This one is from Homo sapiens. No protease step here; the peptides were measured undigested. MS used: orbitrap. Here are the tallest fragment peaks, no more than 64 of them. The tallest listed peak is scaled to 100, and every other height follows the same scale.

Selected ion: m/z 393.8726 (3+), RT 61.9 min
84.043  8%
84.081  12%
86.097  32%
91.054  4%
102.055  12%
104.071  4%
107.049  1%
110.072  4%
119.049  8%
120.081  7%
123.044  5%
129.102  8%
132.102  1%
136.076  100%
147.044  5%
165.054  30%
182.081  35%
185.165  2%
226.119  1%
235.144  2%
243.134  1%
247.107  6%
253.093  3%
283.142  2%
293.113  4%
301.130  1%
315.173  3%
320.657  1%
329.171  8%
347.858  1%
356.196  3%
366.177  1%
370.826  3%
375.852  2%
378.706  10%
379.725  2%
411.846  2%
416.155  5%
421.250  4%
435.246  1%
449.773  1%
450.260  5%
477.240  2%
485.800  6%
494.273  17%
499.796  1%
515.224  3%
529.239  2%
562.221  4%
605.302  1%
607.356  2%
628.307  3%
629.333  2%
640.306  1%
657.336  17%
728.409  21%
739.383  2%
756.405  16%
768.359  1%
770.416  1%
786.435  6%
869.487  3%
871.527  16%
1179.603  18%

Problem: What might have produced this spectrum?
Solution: KIDHYVLEY (prob. 99%)

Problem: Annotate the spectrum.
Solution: {"84.081": "imm(K-NH3)", "86.097": "imm(L/I)", "102.055": "imm(E)", "110.072": "imm(H)", "136.076": "imm(Y)", "182.081": "y1", "243.134": "int(LE)", "253.093": "int(DH)", "293.113": "y2-H2O", "301.130": "int(HY)", "320.657": "b5-NH3²⁺", "329.171": "b5²⁺", "366.177": "int(IDH)", "378.706": "b6²⁺", "416.155": "int(DHY)", "435.246": "b7²⁺", "494.273": "b4", "515.224": "int(DHYV)", "529.239": "int(IDHY)", "640.306": "b5-NH3", "657.336": "b5", "728.409": "a6", "739.383": "b6-NH3", "756.405": "b6", "869.487": "b7", "1179.603": "precursor"}

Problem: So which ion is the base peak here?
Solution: m/z 136.076, ion imm(Y), the immonium ion of tyrosine.

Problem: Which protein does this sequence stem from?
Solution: Fibronectin type III and SPRY domain-containing protein 1 (FSD1, Q9BTV5), residues 194 to 202.

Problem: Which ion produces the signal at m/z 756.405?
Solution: The identity of the m/z 756.405 peak is b6: the first 6 residues (KIDHYV), charge 1+.

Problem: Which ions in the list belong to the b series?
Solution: b4, b5, b6 and b7.